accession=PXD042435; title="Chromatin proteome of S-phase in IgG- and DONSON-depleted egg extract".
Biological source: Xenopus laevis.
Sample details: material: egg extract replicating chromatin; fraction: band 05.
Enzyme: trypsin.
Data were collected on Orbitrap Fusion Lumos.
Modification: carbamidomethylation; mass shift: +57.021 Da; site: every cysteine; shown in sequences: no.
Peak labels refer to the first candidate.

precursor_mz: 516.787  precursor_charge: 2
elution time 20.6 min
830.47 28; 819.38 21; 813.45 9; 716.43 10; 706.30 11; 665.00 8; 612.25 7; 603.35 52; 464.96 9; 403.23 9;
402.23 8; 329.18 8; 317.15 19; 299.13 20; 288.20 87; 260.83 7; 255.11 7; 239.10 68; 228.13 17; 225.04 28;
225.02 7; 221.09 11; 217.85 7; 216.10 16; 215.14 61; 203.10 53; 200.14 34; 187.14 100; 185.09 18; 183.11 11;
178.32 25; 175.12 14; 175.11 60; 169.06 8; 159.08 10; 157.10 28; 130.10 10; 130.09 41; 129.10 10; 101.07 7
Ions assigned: 175.11 (a2), 175.12 (y1), 185.09 (b2-H2O), 203.10 (b2), 288.20 (y2), 299.13 (b3-H2O), 317.15 (b3), 329.18 (TNI internal), 403.23 (y3), 603.35 (y5), 716.43 (y6), 813.45 (y7-NH3), 830.47 (y7)
Best match: TTNISIDLR
How sure: firm
Modifications: none
Calculated monoisotopic mass: 1031.5611 Da
Explained intensity: 40%
Bond coverage: 6 of 8
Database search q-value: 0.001
Order taken from the database: S5-I6